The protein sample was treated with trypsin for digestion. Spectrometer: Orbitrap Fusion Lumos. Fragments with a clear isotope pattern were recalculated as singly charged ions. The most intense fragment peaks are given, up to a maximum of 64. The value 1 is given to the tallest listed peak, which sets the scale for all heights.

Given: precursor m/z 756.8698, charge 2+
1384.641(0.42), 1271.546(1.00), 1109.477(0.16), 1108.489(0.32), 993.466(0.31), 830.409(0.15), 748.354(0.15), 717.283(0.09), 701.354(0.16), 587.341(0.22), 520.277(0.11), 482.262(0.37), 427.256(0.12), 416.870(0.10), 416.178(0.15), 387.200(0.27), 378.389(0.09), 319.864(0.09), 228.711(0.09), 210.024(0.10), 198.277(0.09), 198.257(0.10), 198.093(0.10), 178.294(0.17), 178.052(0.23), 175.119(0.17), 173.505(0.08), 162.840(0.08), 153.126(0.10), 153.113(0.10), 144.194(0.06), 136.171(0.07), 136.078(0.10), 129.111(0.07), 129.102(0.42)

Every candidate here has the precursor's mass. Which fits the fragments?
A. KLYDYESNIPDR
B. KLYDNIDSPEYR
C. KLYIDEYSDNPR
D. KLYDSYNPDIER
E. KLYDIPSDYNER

Option A: KLYDYESNIPDR.

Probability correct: 99%
Fragment ions: 175.12 = y1 +R, 387.20 = y3 +PD, 701.35 = y6 +SNI, 830.41 = y7 +E, 993.47 = y8 +Y, 1108.49 = y9 +D, 1271.55 = y10 +Y, 1384.64 = y11 +L, 520.28 = b4, 748.35 = prec-NH3++, 136.08 = Imm-Y